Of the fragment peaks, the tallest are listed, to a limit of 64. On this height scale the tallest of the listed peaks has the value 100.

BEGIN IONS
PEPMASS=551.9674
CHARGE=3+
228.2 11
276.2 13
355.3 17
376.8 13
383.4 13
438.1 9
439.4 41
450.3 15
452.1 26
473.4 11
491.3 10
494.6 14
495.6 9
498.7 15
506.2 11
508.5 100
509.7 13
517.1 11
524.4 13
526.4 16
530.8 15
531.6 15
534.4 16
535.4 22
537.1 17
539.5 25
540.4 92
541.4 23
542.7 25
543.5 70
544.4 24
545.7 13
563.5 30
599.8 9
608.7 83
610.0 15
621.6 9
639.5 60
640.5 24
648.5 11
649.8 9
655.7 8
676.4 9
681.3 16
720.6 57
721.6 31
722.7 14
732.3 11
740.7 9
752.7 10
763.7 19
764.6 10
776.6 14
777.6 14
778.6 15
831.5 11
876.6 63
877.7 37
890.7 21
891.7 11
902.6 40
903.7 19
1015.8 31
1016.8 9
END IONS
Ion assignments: y2+ +TR at 276.2, y3+ +Y at 439.4, y4+ +T at 540.4, y5+ +V at 639.5, y6+ +L at 752.7, b4+ at 473.4, b8+ at 831.5, b9+ +A at 902.6, b9++ at 452.1, b10+ +L at 1015.8, b10++ at 508.5, b12++ +VT at 608.7, b14++ +YT at 740.7, y4+ M+1 at 541.4, y5+ M+1 at 640.5, b9+ M+1 at 903.7, b10+ M+1 at 1016.8
Suggested sequence: VM[Oxidation]LLSGDVALVTYTR 99%
Calculated monoisotopic mass: 1652.8807 Da
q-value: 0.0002
From protein: Calcium/calmodulin-dependent protein kinase II association-domain domain-containing protein (SELMODRAFT_132029, D8T4W6)
Protein's organism: Selaginella moellendorffii
Stretches of unproven order: V1-L4, S5-V8

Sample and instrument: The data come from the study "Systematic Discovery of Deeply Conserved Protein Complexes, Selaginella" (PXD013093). Sample source (organism): Selaginella moellendorffii. The sample: run type: fraction series; material: green tissue; extract: native protein extract, size exclusion chromatography; fraction: SEC fraction 12. The peptides result from digestion with trypsin. Data acquired on Orbitrap Fusion Lumos. Expect fragment mass errors of up to 0.5 m/z.